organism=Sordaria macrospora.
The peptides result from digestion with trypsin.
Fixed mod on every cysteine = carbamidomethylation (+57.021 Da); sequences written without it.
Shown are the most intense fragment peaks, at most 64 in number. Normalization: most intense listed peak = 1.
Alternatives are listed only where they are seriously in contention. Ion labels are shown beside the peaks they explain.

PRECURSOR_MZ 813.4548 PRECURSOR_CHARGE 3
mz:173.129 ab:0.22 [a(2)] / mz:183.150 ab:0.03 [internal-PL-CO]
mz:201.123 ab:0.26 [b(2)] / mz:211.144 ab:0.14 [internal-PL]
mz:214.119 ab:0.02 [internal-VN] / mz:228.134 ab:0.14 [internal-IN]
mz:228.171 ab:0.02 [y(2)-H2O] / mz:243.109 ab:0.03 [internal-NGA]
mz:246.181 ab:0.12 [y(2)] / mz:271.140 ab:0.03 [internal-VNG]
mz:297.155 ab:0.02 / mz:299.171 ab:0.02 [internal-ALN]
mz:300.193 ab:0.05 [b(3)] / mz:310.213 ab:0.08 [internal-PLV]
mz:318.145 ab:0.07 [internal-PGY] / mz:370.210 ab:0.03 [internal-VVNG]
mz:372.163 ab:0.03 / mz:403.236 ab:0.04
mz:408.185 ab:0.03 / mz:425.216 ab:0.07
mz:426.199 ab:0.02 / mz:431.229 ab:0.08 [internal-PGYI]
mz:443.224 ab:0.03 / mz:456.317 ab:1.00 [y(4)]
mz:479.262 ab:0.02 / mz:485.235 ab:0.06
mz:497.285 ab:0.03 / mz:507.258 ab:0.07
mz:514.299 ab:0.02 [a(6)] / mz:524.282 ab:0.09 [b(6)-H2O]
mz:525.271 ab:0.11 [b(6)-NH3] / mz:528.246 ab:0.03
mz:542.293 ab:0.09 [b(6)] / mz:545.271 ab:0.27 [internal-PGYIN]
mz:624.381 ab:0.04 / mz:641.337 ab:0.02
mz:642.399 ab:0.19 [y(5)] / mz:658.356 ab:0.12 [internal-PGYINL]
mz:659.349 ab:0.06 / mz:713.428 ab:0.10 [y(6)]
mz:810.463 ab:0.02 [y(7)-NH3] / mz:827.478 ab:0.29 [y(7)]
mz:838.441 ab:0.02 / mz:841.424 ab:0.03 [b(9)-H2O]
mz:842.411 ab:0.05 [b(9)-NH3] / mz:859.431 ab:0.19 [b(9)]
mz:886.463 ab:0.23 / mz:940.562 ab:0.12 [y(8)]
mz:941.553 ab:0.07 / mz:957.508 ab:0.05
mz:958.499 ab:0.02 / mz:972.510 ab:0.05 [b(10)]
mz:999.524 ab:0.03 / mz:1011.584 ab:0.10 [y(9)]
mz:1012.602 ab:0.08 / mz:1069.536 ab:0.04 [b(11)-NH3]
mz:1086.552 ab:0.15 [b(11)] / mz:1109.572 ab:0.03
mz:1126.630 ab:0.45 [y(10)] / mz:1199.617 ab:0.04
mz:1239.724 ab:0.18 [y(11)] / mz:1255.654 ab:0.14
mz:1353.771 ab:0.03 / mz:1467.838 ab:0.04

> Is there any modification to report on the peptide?
No reportable modification.

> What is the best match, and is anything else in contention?
TVVNGAPGYINLLDALNAWPLVK
Probability: 99%

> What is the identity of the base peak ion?
m/z 456.317 represents y(4), namely the last 4 residues (PLVK), charge 1+.

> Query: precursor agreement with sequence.
The m/z should be 813.4529 in theory, so the error is +2.3 ppm.

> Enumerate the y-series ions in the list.
y2, y4, y5, y6, y7, y8, y9, y10 and y11.

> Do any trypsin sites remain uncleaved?
Count: 0.